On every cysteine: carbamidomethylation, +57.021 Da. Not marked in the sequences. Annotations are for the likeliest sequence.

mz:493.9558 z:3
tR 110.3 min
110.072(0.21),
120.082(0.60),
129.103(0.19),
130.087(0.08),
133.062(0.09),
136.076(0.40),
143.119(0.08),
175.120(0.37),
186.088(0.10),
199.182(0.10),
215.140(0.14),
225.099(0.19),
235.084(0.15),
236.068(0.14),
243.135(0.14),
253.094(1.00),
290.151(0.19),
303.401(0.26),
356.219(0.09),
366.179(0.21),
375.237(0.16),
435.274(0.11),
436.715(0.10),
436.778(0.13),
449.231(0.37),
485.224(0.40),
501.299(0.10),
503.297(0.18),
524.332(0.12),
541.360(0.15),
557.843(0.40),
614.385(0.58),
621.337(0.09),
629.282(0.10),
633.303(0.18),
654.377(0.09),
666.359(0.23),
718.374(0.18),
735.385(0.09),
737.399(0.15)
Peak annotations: [(175.120, "y1 +R"), (541.360, "y4 +PLR"), (436.778, "y7^2 +IAF"), (501.299, "y8^2 +E"), (557.843, "y9^2 +I"), (614.385, "y10^2 +I"), (253.094, "b2 +DH"), (366.179, "b3 +I"), (524.332, "y4-17"), (235.084, "b2-18"), (225.099, "a2"), (215.140, "int IE-28"), (243.135, "int IE"), (356.219, "int IIE"), (110.072, "imm. H"), (120.082, "imm. F")]
Suggested sequence: DHIIEIAFPLRR
Probability: 0.99
Chemical formula: C68H110N20O17; Calculated mass: 1478.8358 Da; Intensity explained: 53%; Organism: Drosophila melanogaster; Measured neutral mass: 1478.846 Da; Termini: one end was not made by the enzyme; Order taken from the database: D1-H2, I6-F8, P9-R11

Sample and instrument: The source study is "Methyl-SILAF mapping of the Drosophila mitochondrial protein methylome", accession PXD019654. The sample was prepared from Drosophila melanogaster. The digest was prepared with trypsin. Dissociation method: HCD.